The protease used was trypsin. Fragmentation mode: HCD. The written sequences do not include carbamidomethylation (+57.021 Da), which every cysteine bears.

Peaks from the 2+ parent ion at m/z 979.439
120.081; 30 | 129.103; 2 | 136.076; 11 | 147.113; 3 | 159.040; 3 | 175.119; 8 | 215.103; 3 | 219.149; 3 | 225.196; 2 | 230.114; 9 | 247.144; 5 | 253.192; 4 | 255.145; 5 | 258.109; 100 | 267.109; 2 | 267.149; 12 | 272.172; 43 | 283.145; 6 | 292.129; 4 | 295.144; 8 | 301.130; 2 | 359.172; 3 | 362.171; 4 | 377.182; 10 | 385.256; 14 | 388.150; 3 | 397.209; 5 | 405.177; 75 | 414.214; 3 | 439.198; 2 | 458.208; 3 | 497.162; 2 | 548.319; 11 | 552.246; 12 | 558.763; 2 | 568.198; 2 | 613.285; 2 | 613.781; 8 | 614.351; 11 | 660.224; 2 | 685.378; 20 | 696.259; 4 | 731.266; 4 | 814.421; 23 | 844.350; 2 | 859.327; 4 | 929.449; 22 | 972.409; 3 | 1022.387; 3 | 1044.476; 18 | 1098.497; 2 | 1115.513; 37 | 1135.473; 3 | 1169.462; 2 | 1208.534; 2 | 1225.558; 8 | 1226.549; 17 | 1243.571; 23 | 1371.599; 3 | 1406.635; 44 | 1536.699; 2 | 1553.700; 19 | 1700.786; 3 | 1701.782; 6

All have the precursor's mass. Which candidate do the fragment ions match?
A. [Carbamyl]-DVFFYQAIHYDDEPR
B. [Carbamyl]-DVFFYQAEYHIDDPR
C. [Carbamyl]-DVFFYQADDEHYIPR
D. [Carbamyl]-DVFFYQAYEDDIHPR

It's C: [Carbamyl]-DVFFYQADDEHYIPR.

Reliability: near certain
Fragment assignments:
| m/z | ion |
|---|---|
| 120.081 | F immonium |
| 136.076 | Y immonium |
| 159.040 | b1 |
| 175.119 | y1 |
| 219.149 | internal VF-CO |
| 230.114 | a2 |
| 247.144 | internal VF |
| 255.145 | y2-NH3 |
| 258.109 | b2 |
| 267.109 | internal EH |
| 267.149 | internal FF-CO |
| 272.172 | y2 |
| 292.129 | internal YQ |
| 295.144 | internal FF |
| 301.130 | internal HY |
| 377.182 | a3 |
| 385.256 | y3 |
| 405.177 | b3 |
| 414.214 | internal HYI |
| 439.198 | internal FYQ |
| 458.208 | internal FFY |
| 497.162 | internal DDEH |
| 548.319 | y4 |
| 552.246 | b4 |
| 613.285 | y10-H2O++ |
| 613.781 | y10-NH3++ |
| 685.378 | y5 |
| 814.421 | y6 |
| 929.449 | y7 |
| 1044.476 | y8 |
| 1115.513 | y9 |
| 1225.558 | y10-H2O |
| 1226.549 | y10-NH3 |
| 1243.571 | y10 |
| 1406.635 | y11 |
| 1553.700 | y12 |
| 1700.786 | y13 |
| 1701.782 | y13 13C |